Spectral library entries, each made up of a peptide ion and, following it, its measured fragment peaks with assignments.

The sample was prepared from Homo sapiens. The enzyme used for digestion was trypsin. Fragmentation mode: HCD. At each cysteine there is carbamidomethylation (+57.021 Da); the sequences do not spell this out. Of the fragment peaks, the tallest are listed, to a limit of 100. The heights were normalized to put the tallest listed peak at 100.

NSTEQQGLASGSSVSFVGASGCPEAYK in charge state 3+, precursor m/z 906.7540
[120.081, 35.9%] Imm-F | [130.087, 2.5%] y1-NH3+ | [136.077, 1.5%] Imm-Y | [146.093, 2.1%] |
[147.113, 7.3%] y1+ | [175.119, 2.7%] | [202.083, 2.2%] b2+ | [207.114, 2.4%] SF-CO internal |
[212.104, 1.6%] | [213.087, 1.9%] | [219.150, 3.0%] | [227.103, 3.0%] PE internal |
[229.130, 1.5%] QQ-CO internal | [235.108, 2.0%] SF internal | [240.098, 5.5%] | [257.125, 2.9%] QQ internal |
[285.120, 2.6%] b3-H2O+ | [298.140, 2.0%] PEA internal | [303.130, 1.7%] b3+ | [310.177, 11.2%] y2+ |
[313.150, 1.5%] | [341.147, 2.0%] | [354.142, 1.6%] | [381.215, 7.9%] y3+ |
[394.099, 1.5%] | [400.183, 1.9%] | [414.163, 2.7%] b4-H2O+ | [429.701, 2.3%] |
[432.175, 1.8%] b4+ | [447.255, 2.4%] | [469.204, 1.7%] | [487.218, 2.5%] TEQQ internal |
[509.240, 1.6%] | [528.242, 1.8%] | [558.253, 2.0%] | [560.233, 5.7%] b5+ |
[570.265, 1.6%] | [602.226, 2.1%] | [606.269, 1.6%] | [607.309, 25.2%] y5+ |
[615.273, 2.7%] | [628.310, 1.7%] | [631.321, 3.0%] | [656.301, 2.9%] |
[664.808, 7.6%] | [671.267, 2.1%] b6-NH3+ | [678.255, 1.5%] | [688.292, 8.3%] b6+ |
[690.309, 1.8%] | [690.817, 2.7%] | [699.315, 2.5%] | [708.323, 7.8%] |
[712.269, 1.7%] | [717.327, 2.8%] | [723.341, 1.5%] | [745.313, 2.6%] b7+ |
[767.338, 10.3%] y6+ | [772.850, 2.1%] | [776.369, 1.6%] | [782.356, 1.8%] |
[792.437, 1.8%] | [793.382, 2.6%] | [822.387, 2.1%] | [824.361, 47.1%] y7+ |
[830.477, 2.1%] | [840.392, 5.6%] b8-H2O+ | [841.368, 9.6%] b8-NH3+ | [856.417, 1.9%] |
[858.398, 15.7%] b8+ | [868.905, 2.2%] | [879.416, 1.8%] | [895.403, 2.0%] y18++ |
[897.907, 2.0%] | [898.417, 3.3%] | [901.084, 6.1%] precursor-NH3+++ | [911.394, 37.4%] y8+ |
[929.432, 15.8%] b9+ | [935.160, 1.8%] | [964.421, 1.6%] y9-H2O+ | [971.453, 1.7%] |
[982.430, 20.2%] y9+ | [998.454, 2.0%] b10-H2O+ | [1016.463, 6.0%] b10+ | [1021.441, 2.9%] y10-H2O+ |
[1039.452, 100.0%] y10+ | [1138.522, 22.7%] y11+ | [1160.523, 1.5%] b12+ | [1171.626, 2.0%] |
[1212.524, 2.3%] | [1229.539, 3.0%] b13-H2O+ | [1247.550, 1.8%] b13+ | [1285.585, 7.9%] y12+ |
[1328.602, 2.3%] b14-H2O+ | [1329.594, 2.6%] b14-NH3+ | [1372.623, 12.7%] y13+ | [1391.658, 2.2%] |
[1398.611, 2.0%] | [1415.641, 10.8%] b15-H2O+ | [1416.643, 12.2%] b15-NH3+ | [1635.925, 1.9%]
P(correct): 0.99

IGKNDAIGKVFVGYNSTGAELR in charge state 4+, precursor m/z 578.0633
[120.081, 7.5%] Imm-F | [129.102, 15.5%] | [136.076, 39.8%] Imm-Y | [143.082, 1.4%] |
[147.112, 2.3%] | [159.076, 2.6%] TG internal | [171.076, 2.8%] | [174.088, 1.5%] NS-CO internal |
[175.119, 8.3%] y1+ | [184.072, 4.6%] NS-H2O internal | [186.123, 11.9%] GK internal | [193.097, 6.5%] GY-CO internal |
[202.081, 3.4%] NS internal | [219.149, 10.7%] VF-CO internal | [221.093, 4.9%] GY internal | [239.094, 4.2%] |
[247.144, 9.7%] VF internal | [258.108, 3.5%] GAE internal | [278.113, 4.4%] YN internal | [285.008, 1.6%] |
[288.203, 22.0%] y2+ | [294.183, 2.4%] | [299.061, 4.0%] | [299.207, 3.2%] b3+ |
[300.160, 2.7%] b6++ | [301.114, 2.7%] NDA internal | [314.674, 2.9%] y6-H2O++ | [323.679, 5.1%] y6++ |
[342.705, 3.1%] | [349.184, 7.4%] | [355.070, 21.3%] | [356.070, 25.2%] |
[357.068, 12.1%] | [414.198, 4.1%] NDAI internal | [414.733, 5.2%] | [415.239, 7.7%] |
[417.245, 11.9%] y3+ | [432.259, 3.0%] GKVF internal | [449.262, 1.5%] b9++ | [475.002, 2.7%] |
[488.283, 14.8%] y4+ | [498.797, 5.6%] b10++ | [528.274, 6.8%] b5+ | [531.339, 5.6%] |
[545.303, 100.0%] y5+ | [549.297, 6.6%] | [555.295, 6.1%] b16+++ | [558.324, 1.5%] |
[564.555, 3.2%] | [564.797, 5.1%] | [565.052, 7.3%] | [565.303, 6.5%] |
[567.974, 2.4%] | [569.055, 2.5%] | [569.306, 6.4%] | [569.557, 3.2%] |
[572.329, 6.1%] b11++ | [573.560, 2.6%] precursor-H2O++++ | [573.805, 2.5%] precursor-NH3++++ | [574.061, 3.4%] precursor-NH3++++ isotope |
[581.301, 2.7%] b6-H2O+ | [582.292, 2.7%] b6-NH3+ | [588.349, 7.4%] | [599.313, 19.2%] b6+ |
[600.840, 2.9%] | [607.861, 3.5%] | [617.326, 2.7%] | [621.865, 8.6%] b12++ |
[636.379, 1.5%] | [646.351, 39.4%] y6+ | [650.375, 24.6%] b13++ | [652.344, 1.6%] |
[695.371, 3.1%] b7-NH3+ | [697.361, 13.8%] | [700.884, 2.6%] | [712.397, 17.9%] b7+ |
[715.367, 4.7%] y7-H2O+ | [716.382, 1.6%] | [717.908, 7.2%] | [721.041, 2.7%] |
[731.404, 2.5%] | [731.904, 15.0%] b14++ | [733.384, 28.3%] y7+ | [740.410, 3.3%] |
[751.414, 5.4%] b8-H2O+ | [769.422, 5.1%] b8+ | [784.426, 1.6%] | [785.932, 4.9%] |
[786.435, 5.1%] | [788.925, 7.8%] b15++ | [811.411, 4.3%] | [823.437, 4.5%] b16-H2O++ |
[829.432, 4.1%] | [830.398, 5.8%] y8-NH3+ | [847.427, 9.8%] y8+ | [862.461, 2.8%] |
[865.461, 4.4%] | [866.450, 2.7%] | [897.517, 3.6%] b9+ | [979.558, 1.6%] b10-NH3+
P(correct): 0.99